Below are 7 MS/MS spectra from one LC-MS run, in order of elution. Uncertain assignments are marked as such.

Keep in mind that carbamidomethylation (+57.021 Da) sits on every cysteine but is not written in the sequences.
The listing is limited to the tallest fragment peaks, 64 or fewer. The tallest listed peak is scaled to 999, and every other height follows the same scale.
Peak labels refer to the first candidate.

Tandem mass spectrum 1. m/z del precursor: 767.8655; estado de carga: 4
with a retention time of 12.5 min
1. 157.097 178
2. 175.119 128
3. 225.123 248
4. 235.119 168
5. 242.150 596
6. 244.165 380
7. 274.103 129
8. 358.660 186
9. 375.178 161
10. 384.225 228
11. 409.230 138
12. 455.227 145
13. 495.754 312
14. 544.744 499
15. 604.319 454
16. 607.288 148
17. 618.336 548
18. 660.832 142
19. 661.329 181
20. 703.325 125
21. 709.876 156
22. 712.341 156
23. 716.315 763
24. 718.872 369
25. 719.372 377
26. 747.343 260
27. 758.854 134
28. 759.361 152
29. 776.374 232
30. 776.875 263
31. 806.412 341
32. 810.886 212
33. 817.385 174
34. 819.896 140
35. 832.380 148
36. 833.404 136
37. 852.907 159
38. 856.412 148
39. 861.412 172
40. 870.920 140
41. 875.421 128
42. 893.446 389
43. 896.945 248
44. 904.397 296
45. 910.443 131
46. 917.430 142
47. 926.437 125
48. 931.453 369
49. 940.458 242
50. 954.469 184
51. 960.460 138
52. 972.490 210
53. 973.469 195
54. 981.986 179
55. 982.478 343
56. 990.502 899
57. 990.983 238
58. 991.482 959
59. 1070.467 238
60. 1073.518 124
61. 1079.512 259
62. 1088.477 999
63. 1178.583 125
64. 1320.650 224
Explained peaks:
y2	244.165
y6	716.315
y6^2	358.660
y8	904.397
y10	1088.477
y10^2	544.744
b2	242.150
b10	1073.518
b17^2	896.945
b18^2	940.458
b19^2	990.983
y3-H3PO4^2	157.097
y4-H3PO4	384.225
y6-H3PO4	618.336
y8-H3PO4	806.412
y9-H3PO4	893.446
y10-H3PO4	990.502
y10-H2O	1070.467
y10-H3PO4^2	495.754
y12-H3PO4	1178.583
b2-NH3	225.123
b12-H2O	1320.650
b12-H2O^2	660.832
b12-NH3^2	661.329
b18-H2O^2	931.453
b19-H2O^2	981.986
b19-NH3^2	982.478
int. HP	235.119
int. SGE	274.103
int. PASAQ	455.227
int. PSSTPH	607.288
Interpretation: LQSGETAKEEKHPASAQSTPSSTPHAS(ph)PK
Probability: 90%
Error: +2.6 ppm | Share of listed intensity explained: 59% | Bonds covered: 8 of 28

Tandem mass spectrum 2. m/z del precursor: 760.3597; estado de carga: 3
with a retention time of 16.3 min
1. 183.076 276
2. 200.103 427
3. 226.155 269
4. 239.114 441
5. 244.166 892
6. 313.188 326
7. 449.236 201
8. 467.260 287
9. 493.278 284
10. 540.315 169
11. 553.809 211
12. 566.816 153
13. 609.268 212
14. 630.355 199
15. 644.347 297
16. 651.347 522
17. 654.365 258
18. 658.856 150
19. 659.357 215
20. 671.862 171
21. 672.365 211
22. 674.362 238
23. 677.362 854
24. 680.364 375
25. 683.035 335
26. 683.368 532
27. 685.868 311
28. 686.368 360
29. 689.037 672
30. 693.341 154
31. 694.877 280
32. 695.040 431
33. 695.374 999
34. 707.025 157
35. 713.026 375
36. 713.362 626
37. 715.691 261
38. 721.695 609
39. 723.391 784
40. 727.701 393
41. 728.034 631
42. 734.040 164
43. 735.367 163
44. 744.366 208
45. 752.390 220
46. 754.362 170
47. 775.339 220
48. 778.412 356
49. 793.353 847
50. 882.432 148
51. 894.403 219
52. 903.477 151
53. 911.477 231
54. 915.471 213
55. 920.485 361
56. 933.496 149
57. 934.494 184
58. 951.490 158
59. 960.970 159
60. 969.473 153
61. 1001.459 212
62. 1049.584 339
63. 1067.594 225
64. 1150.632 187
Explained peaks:
y2	244.166
y5	609.268
y7	793.353
y8	894.403
b2	200.103
b6	654.365
b12^2	693.341
y2-H2O	226.155
y3-H3PO4	313.188
y7-H3PO4	695.374
y7-H2O	775.339
y9-H3PO4	933.496
b2-NH3	183.076
b3-H2O	239.114
b7-H3PO4	723.391
b9-H2O	1001.459
b10-H3PO4	1049.584
b11-H3PO4	1150.632
b12-H3PO4^2	644.347
b13-H3PO4^2	694.877
b18-H3PO4^2	969.473
parent-H3PO4^3	727.701
parent-H2O^3	754.362
parent-H3PO4^3 13C	728.034
Interpretation: AQGQIRS(ph)PTKTHTPSPTS(ph)PK
Probability: 95%
Error: +2.8 ppm | Share of listed intensity explained: 44% | Bonds covered: 6 of 19 | Taxon: Mus musculus

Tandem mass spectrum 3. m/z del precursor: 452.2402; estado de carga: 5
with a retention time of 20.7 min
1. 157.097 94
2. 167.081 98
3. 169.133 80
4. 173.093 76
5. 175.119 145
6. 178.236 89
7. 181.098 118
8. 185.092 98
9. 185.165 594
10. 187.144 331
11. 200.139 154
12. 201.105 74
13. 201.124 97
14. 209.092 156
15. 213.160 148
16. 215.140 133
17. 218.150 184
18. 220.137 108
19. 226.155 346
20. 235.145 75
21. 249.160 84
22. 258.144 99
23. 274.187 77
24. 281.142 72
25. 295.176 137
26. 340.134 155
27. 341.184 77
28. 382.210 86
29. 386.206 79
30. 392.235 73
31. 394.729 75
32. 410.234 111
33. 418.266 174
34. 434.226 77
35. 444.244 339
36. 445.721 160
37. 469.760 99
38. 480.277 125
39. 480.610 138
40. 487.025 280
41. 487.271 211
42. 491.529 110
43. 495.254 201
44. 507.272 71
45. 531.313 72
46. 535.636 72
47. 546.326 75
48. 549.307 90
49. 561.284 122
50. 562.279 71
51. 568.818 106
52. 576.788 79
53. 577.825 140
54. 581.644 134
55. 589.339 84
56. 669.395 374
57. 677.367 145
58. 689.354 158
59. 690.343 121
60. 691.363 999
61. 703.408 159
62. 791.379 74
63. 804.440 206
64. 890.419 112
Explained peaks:
y2	218.150
y4	444.244
y6	669.395
y10^2	577.825
y15^3	581.644
b2	200.139
y2-NH3	201.124
y10-H2O^2	568.818
Interpretation: AKSPMPKS(ph)PVEEVKPKPEAK
Probability: 60%
Close rivals: AKS(ph)PMPKSPVEEVKPKPEAK 30%
The peaks do not settle the modification site.
Taxon: Mus musculus

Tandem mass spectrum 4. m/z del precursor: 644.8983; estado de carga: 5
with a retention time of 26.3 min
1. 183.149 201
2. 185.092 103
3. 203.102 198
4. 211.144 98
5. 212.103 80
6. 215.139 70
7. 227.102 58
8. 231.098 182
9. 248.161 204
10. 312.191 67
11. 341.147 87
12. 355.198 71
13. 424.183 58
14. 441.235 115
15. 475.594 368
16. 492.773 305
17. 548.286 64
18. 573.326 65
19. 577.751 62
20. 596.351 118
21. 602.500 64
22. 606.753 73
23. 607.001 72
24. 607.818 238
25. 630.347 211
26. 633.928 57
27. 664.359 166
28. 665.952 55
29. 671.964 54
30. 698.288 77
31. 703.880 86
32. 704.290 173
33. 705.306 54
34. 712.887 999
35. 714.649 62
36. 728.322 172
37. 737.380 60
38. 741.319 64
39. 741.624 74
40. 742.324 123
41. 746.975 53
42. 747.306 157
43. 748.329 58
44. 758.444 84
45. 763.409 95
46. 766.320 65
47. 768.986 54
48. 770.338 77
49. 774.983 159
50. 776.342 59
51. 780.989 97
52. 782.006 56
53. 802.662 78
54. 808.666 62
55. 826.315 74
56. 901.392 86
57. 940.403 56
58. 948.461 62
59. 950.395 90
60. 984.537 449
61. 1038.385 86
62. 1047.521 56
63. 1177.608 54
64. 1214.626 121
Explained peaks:
y2	248.161
y5	573.326
y6	630.347
y7	758.444
y9	984.537
y9^2	492.773
y11	1214.626
y11^2	607.818
y12^2	664.359
y13^2	712.887
y13^3	475.594
y14^2	763.409
y10-H2O^2	548.286
y13-H2O^2	703.880
int. PL-CO	183.149
int. TT-H2O	185.092
int. TT	203.102
int. PL	211.144
int. PN	212.103
int. LT	215.139
int. EP	227.102
int. TE	231.098
int. TPL	312.191
int. EPN	341.147
int. PEK	355.198
int. PLTE	441.235
Interpretation: T(ph)PNHDGGKHTEPNETTPLTEPEKGPVETK
Probability: 75%
Close rivals: TPNHDGGKHT(ph)EPNETTPLTEPEKGPVETK 10%
The peaks do not settle the modification site.
Taxon: Mus musculus

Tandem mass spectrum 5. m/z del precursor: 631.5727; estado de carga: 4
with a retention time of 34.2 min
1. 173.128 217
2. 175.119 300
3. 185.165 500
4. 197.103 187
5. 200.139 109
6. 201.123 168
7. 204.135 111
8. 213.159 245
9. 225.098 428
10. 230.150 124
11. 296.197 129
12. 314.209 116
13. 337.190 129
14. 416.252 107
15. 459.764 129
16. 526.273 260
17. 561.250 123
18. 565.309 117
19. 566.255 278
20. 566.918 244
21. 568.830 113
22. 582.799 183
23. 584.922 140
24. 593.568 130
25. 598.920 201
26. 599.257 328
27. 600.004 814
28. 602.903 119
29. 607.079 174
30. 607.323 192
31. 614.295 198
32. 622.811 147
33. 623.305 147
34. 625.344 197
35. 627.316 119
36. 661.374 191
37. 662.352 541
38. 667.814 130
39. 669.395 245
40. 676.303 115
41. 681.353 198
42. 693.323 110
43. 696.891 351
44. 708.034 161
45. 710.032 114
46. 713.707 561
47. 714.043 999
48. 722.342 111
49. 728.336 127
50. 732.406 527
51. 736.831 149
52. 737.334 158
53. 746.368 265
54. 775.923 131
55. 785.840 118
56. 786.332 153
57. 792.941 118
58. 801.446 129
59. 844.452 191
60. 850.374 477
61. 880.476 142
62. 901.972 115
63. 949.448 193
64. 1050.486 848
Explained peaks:
y1	175.119
y6^2	337.190
y10^2	568.830
y12^2	661.374
y13^2	696.891
y14^2	732.406
y16^2	844.452
y17^2	901.972
y21^3	746.368
b11^2	566.255
parent-H3PO4^4	607.079
parent-NH3^4	627.316
Interpretation: GTKPGS(ph)LDSHAAGQPLPRPSVSQR
Probability: 50%
Close rivals: GT(ph)KPGSLDSHAAGQPLPRPSVSQR 35%
The peaks do not settle the modification site.

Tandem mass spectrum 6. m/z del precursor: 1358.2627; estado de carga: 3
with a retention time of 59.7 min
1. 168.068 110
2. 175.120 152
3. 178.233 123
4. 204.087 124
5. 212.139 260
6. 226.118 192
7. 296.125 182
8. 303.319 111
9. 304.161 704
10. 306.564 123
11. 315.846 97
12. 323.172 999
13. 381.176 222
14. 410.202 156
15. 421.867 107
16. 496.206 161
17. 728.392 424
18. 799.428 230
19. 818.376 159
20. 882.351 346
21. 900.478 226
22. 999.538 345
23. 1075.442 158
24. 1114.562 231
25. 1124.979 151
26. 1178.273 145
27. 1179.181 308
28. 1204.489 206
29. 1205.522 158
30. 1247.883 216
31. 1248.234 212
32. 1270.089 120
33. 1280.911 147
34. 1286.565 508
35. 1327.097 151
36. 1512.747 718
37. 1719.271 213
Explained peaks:
y1	175.120
y2	304.161
y6	728.392
y7	799.428
y8	900.478
y9	999.538
y10	1114.562
y14	1512.747
y25^2	1327.097
b3-H2O	296.125
int. PPQ	323.172
int. PPAD	381.176
int. SPPQ	410.202
int. PPADD	496.206
Interpretation: ESPPQPPADDGAEEPGSETSDAKST(ph)PTAEDVTAPLVDER
Probability: 30%
Close rivals: ESPPQPPADDGAEEPGSETSDAKS(ph)TPTAEDVTAPLVDER 15%; ESPPQPPADDGAEEPGSETS(ph)DAKSTPTAEDVTAPLVDER 15%; ESPPQPPADDGAEEPGS(ph)ETSDAKSTPTAEDVTAPLVDER 15%
The peaks do not settle the modification site.

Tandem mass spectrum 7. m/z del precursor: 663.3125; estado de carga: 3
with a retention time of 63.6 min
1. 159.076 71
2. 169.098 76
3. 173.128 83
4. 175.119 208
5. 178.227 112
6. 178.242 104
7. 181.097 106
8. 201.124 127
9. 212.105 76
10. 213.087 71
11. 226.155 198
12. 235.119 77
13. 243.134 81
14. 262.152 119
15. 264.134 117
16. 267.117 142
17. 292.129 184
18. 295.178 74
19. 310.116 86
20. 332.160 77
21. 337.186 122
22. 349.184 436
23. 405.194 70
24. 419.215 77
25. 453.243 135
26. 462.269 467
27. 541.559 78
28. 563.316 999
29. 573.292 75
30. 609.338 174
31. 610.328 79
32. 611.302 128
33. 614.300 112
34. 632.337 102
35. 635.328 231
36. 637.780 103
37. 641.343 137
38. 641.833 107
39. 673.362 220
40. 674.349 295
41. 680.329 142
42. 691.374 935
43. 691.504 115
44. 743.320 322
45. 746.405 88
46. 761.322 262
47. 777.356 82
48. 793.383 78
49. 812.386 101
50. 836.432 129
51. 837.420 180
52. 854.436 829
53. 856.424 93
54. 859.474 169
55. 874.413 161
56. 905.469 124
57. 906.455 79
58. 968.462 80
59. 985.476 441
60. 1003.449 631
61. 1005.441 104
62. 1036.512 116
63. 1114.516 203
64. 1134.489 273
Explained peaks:
y1	175.119
y2	262.152
y3	349.184
y4	462.269
y5	563.316
y6	691.374
y7	854.436
y8	985.476
y9	1114.516
y10^2	614.300
b2	226.155
b7	761.322
b8	874.413
b9	1003.449
b10	1134.489
y3-NH3	332.160
y6-H2O	673.362
y6-NH3	674.349
y6-H2O^2	337.186
y7-H2O	836.432
b3-H3PO4	295.178
b9-H3PO4	905.469
b9-H3PO4^2	453.243
b10-H3PO4	1036.512
int. SL-CO	173.128
int. SL	201.124
int. LE	243.134
int. YQ-CO	264.134
int. YQ	292.129
int. PPSSLE	611.302
Interpretation: KPS(ph)PPSSLEMYQTLSSR
Probability: 95%
Error: +1.7 ppm | Share of listed intensity explained: 69% | Bonds covered: 11 of 16 | Taxon: Mus musculus

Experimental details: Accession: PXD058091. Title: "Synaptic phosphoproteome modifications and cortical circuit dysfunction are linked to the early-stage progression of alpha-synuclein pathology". Derived from Mus musculus. Sample conditions: strain: C57; material: sensorimotor cortex homogenate; treatment: monomeric alpha-synuclein (control); time: 3 months post-injection; extract: phosphopeptide enrichment (PolyMAC). The peptides result from digestion with trypsin. For these measurements the instrument was Orbitrap Fusion Lumos and fragmentation was done by HCD.